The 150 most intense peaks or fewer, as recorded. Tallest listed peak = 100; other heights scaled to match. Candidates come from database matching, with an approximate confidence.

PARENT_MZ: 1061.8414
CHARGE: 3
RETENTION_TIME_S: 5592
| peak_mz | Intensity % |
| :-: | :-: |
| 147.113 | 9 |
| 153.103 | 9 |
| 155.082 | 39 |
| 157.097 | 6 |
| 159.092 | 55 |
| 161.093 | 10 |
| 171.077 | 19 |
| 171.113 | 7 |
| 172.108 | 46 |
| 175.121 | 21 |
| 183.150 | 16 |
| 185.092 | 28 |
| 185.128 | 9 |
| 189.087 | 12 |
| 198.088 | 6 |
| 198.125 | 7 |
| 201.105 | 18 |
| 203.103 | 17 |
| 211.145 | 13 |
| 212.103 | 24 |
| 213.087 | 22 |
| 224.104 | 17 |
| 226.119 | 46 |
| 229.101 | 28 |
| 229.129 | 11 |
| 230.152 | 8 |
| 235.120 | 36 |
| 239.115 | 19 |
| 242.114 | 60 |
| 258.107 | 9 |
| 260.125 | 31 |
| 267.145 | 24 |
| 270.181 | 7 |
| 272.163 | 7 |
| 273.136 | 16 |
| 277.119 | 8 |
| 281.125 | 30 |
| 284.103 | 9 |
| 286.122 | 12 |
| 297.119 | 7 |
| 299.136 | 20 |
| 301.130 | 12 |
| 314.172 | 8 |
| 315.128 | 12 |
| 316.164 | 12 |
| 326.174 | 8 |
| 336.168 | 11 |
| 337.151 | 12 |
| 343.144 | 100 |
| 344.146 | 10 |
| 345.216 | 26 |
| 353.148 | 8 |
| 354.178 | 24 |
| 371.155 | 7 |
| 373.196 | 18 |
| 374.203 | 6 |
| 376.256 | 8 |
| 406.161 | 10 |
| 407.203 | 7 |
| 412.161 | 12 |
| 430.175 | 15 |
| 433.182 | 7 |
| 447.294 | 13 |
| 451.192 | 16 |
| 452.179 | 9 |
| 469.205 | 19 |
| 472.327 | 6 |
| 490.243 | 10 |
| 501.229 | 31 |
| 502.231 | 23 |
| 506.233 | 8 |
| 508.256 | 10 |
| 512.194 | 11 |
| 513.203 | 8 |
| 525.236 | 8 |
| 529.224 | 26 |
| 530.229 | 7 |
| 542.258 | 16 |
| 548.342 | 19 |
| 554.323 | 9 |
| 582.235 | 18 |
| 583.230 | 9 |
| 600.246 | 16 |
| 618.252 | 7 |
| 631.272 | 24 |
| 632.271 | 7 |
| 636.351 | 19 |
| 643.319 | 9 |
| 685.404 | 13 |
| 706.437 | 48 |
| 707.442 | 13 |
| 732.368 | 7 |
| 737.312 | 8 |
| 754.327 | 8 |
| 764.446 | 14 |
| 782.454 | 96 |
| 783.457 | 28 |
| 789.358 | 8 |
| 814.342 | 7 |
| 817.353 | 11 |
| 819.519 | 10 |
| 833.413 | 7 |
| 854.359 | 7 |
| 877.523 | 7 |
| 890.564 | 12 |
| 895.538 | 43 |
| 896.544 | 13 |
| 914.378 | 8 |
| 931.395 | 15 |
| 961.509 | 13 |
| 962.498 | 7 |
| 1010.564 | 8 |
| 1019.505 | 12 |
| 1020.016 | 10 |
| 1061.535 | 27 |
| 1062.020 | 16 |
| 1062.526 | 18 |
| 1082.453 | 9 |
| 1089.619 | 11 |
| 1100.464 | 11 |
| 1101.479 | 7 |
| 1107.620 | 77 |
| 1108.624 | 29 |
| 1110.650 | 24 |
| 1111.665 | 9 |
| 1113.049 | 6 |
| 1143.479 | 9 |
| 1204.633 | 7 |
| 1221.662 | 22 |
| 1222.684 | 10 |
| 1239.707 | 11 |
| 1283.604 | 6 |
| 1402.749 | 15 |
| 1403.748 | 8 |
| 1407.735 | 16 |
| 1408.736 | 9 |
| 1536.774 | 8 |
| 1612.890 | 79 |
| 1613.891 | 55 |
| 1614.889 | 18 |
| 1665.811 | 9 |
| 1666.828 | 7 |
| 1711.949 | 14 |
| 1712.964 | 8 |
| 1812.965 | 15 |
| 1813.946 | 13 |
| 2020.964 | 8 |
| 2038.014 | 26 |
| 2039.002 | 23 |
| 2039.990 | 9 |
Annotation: [(147.11, "y1 +K"), (376.26, "y3 +TK"), (447.29, "y4 +A"), (548.34, "y5 +T"), (685.40, "y6 +H"), (782.45, "y7 +P"), (895.54, "y8 +L"), (1010.56, "y9 +D"), (1107.62, "y10 +P"), (1221.66, "y11 +N"), (1407.74, "y12 +W"), (1536.77, "y13 +E"), (1665.81, "y14 +E"), (833.41, "y14²⁺"), (2038.01, "y17 +PQF"), (1019.51, "y17²⁺"), (1283.60, "y21²⁺"), (189.09, "b2 +ST"), (618.25, "b7"), (764.45, "y7-H2O"), (877.52, "y8-H2O"), (1204.63, "y11-NH3"), (2020.96, "y17-NH3"), (171.08, "b2-H2O"), (258.11, "b3-H2O"), (315.13, "b4-H2O"), (469.21, "b6-H2O"), (600.25, "b7-H2O"), (161.09, "a2"), (212.10, "internal GPG"), (224.10, "internal SGP-H2O"), (242.11, "internal SGP"), (286.12, "internal PGM"), (299.14, "internal SGPG"), (326.17, "internal PDL"), (336.17, "internal PHT"), (343.14, "internal PMN"), (406.16, "internal FEE"), (407.20, "internal PHTA"), (412.16, "internal EWN-H2O"), (430.18, "internal EWN"), (502.23, "internal PQFE"), (508.26, "internal PHTAT"), (529.22, "internal PMNW"), (631.27, "internal PQFEE"), (636.35, "internal PHTATK"), (817.35, "internal PQFEEW"), (159.09, "W immonium"), (344.15, "internal PMN 13C"), (530.23, "internal PMNW 13C"), (632.27, "internal PQFEE 13C"), (783.46, "y7 13C"), (896.54, "y8 13C"), (1020.02, "y17²⁺ 13C"), (1108.62, "y10 13C"), (1408.74, "y12 13C"), (1666.83, "y14 13C"), (2039.00, "y17 13C"), (2039.99, "y17 13C2")]
Peptide call: STSGPGMPMNWPQFEEWNPDLPHTATKK
Assignment confidence: 90%
Molecular formula: C142H207N37O43S2
Monoisotopic mass: 3182.4590 Da
Precursor mass error: +13.6 ppm
Matched intensity: 45%
Bonds covered: 16 of 27
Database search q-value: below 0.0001
Precursor neutral mass: 3182.502 Da
Residues the ladder does not order: S1-T2, S3-M7, P8-W11, P12-F14, T26-K27
Probable second peptide in the scan: TTGIVMDSGDGVTHTVPIYEGYALPHAILR, 3+, precursor 1061.86. Ions: y1 175.12, b2 203.10, b3 260.13, y4 472.33, y6 706.44, y7 819.52, y8 890.56, y10 1110.65, y12 1402.75, y14 1612.89, y15 1711.95

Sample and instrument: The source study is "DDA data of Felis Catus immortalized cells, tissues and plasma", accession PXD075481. This one is from Felis catus. Experimental condition: material: brain tissue; health: healthy. Proteolysis was carried out with trypsin. Acquisition details: instrument Q Exactive HF, fragmentation HCD.